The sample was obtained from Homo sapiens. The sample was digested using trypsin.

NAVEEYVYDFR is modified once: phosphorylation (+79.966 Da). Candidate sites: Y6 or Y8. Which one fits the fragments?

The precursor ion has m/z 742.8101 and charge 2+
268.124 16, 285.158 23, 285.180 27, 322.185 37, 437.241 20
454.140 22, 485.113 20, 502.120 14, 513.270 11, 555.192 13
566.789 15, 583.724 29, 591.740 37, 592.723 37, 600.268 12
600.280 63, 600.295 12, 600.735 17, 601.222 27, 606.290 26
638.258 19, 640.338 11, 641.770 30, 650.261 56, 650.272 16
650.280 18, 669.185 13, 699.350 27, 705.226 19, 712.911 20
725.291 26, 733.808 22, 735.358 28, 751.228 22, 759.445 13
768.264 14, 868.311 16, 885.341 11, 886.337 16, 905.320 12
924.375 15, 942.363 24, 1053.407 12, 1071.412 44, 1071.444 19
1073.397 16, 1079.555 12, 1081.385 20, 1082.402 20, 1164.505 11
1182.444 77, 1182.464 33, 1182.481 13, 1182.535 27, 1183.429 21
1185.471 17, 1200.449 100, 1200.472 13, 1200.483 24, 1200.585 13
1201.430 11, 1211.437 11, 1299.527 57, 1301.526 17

Ion evidence (y4 at 600.280, y5 at 699.350 and b7 at 885.341) fits Y6, not Y8. The location is Y6: NAVEEY(ph)VYDFR.

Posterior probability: 0.99
Peak annotations: {"268.124": "b3-NH3", "285.158": "b3", "322.185": "y2", "502.120": "int. EEY(ph)", "591.740": "y8-H2O++", "600.280": "y4", "600.735": "y8++", "650.272": "y9++", "699.350": "y5", "733.808": "precursor-H2O++", "768.264": "b6-H2O", "868.311": "b7-NH3", "885.341": "b7", "924.375": "y6-H2O", "942.363": "y6", "1053.407": "y7-H2O", "1071.412": "y7", "1182.444": "y8-H2O", "1183.429": "y8-NH3", "1200.472": "y8", "1299.527": "y9"}